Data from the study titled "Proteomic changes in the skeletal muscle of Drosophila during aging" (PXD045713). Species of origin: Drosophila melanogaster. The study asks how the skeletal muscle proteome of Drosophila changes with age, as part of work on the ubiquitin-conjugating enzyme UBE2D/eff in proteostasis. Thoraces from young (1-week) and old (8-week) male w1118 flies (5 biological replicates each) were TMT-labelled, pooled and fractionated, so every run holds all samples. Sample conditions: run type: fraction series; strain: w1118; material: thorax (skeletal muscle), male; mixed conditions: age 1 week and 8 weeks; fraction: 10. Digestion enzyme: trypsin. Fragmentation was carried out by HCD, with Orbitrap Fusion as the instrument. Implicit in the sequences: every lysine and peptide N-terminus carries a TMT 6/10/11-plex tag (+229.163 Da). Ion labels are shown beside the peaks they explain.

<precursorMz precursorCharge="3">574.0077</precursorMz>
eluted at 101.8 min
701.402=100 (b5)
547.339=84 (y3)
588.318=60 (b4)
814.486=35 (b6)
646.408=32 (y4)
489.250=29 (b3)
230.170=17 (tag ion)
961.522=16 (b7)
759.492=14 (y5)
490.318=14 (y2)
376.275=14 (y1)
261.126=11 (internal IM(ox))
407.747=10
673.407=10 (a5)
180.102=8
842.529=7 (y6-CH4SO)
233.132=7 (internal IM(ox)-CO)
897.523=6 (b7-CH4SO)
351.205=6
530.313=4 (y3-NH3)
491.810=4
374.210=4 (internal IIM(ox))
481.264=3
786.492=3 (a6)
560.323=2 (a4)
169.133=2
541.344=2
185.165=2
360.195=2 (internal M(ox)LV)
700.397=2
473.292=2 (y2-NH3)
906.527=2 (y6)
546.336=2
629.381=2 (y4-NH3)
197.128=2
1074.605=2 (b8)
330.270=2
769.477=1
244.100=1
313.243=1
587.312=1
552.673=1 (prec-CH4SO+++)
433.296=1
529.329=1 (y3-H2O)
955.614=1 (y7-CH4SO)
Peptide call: GSDVIIM(ox)LVGNK
Confidence: almost certain, 99%
Runners-up: -
Modifications: oxidation on M7
Elemental formula: C70[13C]8H136N16[15N]2O22S
Precursor mass error: +0.4 ppm
Intensity explained: 90%
Backbone bonds with an ion: 9 of 11
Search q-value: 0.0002
Protein's organism: Drosophila melanogaster
Measured neutral mass: 1719.001 Da
Order taken from the database: G1-D3